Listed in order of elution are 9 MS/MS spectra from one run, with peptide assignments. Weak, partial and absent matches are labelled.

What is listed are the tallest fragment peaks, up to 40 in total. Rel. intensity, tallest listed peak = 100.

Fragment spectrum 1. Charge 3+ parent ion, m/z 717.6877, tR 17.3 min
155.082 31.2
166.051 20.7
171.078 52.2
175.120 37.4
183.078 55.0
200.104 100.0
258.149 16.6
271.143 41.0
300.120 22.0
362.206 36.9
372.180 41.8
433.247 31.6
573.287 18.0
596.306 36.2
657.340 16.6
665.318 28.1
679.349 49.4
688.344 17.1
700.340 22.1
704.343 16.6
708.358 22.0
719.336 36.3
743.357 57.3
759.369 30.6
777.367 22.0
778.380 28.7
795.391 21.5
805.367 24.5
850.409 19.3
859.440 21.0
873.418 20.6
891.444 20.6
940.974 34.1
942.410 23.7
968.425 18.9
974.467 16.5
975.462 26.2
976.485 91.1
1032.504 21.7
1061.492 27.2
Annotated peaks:
362.206: y3 +SQK
433.247: y4 +A
596.306: y5 +Y
759.369: y6 +Y
873.418: y7 +N
974.467: y8 +T
1061.492: y9 +S
795.391: y14++
859.440: y15++ +Q
940.974: y16++ +Y
976.485: y17++ +A
200.104: b2 +AQ
271.143: b3 +A
778.380: b14++
258.149: y2-NH3
183.078: b2-NH3
688.344: b13-NH3++
Top candidate: AQAYQTGK[Methyl]DISTNYYASQK (likely) or AQAYQTGKD[Methyl]ISTNYYASQK (long shot)
The peaks do not settle the modification site.

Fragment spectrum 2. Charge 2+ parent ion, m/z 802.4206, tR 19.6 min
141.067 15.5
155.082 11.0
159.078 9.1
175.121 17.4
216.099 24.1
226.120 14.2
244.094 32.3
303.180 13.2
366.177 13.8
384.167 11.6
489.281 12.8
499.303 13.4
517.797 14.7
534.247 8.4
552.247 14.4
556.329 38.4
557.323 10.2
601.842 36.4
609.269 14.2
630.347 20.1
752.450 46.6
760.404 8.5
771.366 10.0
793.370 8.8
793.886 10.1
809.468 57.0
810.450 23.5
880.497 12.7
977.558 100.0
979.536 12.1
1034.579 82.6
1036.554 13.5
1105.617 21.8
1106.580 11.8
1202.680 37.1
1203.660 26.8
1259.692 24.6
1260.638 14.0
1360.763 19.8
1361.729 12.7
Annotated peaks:
175.121: y1 +R
303.180: y3 +GA
499.303: y5 +PV
556.329: y6 +G
752.450: y8 +PV
809.468: y9 +G
880.497: y10 +A
977.558: y11 +P
489.281: y11++
1034.579: y12 +G
517.797: y12++
1105.617: y13 +A
1202.680: y14 +P
601.842: y14++
1259.692: y15 +G
630.347: y15++
1360.763: y16 +T
244.094: b2 +GE[Carbamidomethyl]
552.247: b6-H2O
609.269: b7-H2O
216.099: a2
141.067: internal-TG-H2O
155.082: internal-GP
159.078: internal-TG
226.120: internal-GPA
Top candidate: GE[Carbamidomethyl]TGPAGPAGPVGPVGAR (toss-up) or [Carbamidomethyl]-GETGPAGPAGPVGPVGAR (long shot)
The peaks do not settle the modification site.

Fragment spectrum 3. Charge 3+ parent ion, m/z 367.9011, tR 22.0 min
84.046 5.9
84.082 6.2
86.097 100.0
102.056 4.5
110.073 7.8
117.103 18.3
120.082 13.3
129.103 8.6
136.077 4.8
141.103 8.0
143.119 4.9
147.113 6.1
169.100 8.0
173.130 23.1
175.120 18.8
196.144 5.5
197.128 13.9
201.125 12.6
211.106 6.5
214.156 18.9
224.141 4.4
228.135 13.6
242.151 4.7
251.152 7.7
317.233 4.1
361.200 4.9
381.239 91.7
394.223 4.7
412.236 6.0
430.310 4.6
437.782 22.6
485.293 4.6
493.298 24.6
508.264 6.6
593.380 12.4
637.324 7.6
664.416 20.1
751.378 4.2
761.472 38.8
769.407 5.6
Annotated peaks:
175.120: y1 +R
317.233: y2 +K[Methyl]
430.310: y3 +L
593.380: y4 +Y
664.416: y5 +A
761.472: y6 +P
381.239: y6++
437.782: y7++ +L
228.135: b2 +VQ
493.298: y8-NH3++
211.106: b2-NH3
214.156: internal-QL-CO
242.151: internal-QL
84.046: Q-NH3 immonium
86.097: L/I immonium
136.077: Y immonium
Top candidate: VQLPAYLK[Methyl]R (very likely)
Modified residues: methylation on K8; Calculated mass: 1100.6706 Da; Bonds covered: 7 of 8; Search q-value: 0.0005; Residues the ladder does not order: V1-Q2

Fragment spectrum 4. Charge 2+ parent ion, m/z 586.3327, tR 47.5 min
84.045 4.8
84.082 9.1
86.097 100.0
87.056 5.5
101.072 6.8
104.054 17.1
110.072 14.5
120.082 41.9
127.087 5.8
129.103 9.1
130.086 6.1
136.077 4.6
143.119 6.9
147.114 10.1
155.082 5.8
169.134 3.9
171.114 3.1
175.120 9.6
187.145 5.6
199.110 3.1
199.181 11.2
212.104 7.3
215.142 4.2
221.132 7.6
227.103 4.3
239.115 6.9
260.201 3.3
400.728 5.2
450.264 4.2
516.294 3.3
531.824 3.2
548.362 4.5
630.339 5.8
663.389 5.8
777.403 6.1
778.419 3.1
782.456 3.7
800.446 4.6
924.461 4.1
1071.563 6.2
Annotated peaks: no assignments
Top candidate: unknown

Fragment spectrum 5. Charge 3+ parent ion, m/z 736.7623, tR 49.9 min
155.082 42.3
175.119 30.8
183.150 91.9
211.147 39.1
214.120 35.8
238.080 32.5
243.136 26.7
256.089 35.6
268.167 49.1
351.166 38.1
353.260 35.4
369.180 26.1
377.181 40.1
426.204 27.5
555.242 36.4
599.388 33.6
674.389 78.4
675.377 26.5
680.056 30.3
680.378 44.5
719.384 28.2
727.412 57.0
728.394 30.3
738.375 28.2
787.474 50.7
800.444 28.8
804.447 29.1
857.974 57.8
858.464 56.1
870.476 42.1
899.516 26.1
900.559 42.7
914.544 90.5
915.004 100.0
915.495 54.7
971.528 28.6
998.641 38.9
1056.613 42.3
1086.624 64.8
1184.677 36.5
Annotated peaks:
599.388: y5
1056.613: y9
1184.677: y10 +Q
800.444: y14++
857.974: y15++ +D
680.056: y18+++ +PIL
268.167: b3 +IGP
Top candidate: IGPILDNSTLQSEVK[Methyl]PILEK (long shot) or IGPILDNSTLQSE[Methyl]VKPILEK (long shot) or IGPILDNSTLQSEVKPILE[Methyl]K (long shot)
The peaks do not settle the modification site.

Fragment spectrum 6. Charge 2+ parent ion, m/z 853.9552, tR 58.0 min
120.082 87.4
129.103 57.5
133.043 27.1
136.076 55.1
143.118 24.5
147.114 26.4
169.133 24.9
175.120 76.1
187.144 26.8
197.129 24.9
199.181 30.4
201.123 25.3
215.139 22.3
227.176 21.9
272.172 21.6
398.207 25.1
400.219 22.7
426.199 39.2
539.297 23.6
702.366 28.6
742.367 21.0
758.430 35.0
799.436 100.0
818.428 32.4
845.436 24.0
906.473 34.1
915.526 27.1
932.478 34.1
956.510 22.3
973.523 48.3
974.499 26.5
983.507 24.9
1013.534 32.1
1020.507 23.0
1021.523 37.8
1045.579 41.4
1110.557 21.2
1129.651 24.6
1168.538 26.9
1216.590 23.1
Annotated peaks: no assignments
Top candidate: unassigned

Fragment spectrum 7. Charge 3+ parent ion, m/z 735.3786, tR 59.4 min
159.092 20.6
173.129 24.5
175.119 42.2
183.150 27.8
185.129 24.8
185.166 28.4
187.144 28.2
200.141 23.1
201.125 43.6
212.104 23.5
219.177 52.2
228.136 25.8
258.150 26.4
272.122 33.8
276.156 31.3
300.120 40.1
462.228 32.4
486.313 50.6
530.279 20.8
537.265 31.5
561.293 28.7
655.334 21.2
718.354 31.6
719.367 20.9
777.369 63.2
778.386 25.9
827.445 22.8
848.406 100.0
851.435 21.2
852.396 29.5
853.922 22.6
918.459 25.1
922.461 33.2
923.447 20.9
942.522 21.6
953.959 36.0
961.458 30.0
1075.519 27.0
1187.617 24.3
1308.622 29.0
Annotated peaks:
276.156: y2 +EK
462.228: y4 +AD
561.293: y5 +V
777.369: y7 +SE
848.406: y8 +A
1075.519: y10 +NI
258.150: y2-H2O
Top candidate: [Carbamyl]-LGIPMSVLM[Oxidation]GANIASEVADEK (long shot) or [Carbamyl]-LGIPM[Oxidation]SVLMGANIASEVADEK (long shot)
The peaks do not settle the modification site.

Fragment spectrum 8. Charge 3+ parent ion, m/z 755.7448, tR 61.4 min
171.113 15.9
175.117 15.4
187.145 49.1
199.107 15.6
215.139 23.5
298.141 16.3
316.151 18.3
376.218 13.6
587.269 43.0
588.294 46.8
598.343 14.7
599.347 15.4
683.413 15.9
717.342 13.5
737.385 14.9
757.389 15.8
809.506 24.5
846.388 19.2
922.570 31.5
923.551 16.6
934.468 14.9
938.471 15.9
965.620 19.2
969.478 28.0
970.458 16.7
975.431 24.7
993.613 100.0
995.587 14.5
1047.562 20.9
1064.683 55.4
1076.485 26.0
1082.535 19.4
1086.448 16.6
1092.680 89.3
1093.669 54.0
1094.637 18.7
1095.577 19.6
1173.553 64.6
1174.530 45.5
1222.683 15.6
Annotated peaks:
376.218: y4
588.294: y6 +PD
717.342: y7 +E
846.388: y8 +E
975.431: y9 +E
1076.485: y10 +T
587.269: y11++ +P
215.139: b2 +TL
599.347: b5 +S[Formyl]LR
922.570: b8 +PLL
993.613: b9 +A
1092.680: b10 +V
187.145: a2
965.620: a9
1064.683: a10
171.113: internal-AV
199.107: internal-PT
Top candidate: TLS[Formyl]LRPLLAVPTEEEPDSAAK (long shot) or [Formyl]-TLSLRPLLAVPTEEEPDSAAK (long shot)
The peaks do not settle the modification site.

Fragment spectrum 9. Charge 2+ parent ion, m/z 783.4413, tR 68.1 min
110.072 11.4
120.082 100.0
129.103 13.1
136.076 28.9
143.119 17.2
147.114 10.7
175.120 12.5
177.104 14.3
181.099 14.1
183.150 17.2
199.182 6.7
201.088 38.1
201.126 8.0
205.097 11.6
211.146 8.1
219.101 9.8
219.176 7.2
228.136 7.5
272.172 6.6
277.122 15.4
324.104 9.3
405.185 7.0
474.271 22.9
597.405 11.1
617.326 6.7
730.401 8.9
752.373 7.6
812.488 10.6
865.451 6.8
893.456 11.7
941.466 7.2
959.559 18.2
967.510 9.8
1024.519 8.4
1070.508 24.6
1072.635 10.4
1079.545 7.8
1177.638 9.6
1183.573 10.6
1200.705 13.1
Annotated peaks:
219.101: y2 +EA
597.405: b5
812.488: b7 +TN
959.559: b8 +F
1072.635: b9 +L
1200.705: b11 +AG
201.088: y2-H2O
405.185: y4-H2O
730.401: b13-NH3++
120.082: F immonium
Top candidate: LK[Methyl]EIVTNFLAGFEA (long shot) or LKE[Methyl]IVTNFLAGFEA (long shot)
The peaks do not settle the modification site.

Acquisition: This sample is of Homo sapiens origin. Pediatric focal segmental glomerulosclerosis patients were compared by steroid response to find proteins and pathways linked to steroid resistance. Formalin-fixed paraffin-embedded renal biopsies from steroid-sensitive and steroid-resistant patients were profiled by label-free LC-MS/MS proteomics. The sample: material: kidney biopsy, formalin-fixed paraffin-embedded; clinical group: focal segmental glomerulosclerosis (children). The peptides come from proteins digested with trypsin. Fragmentation: HCD; instrument: Q Exactive HF.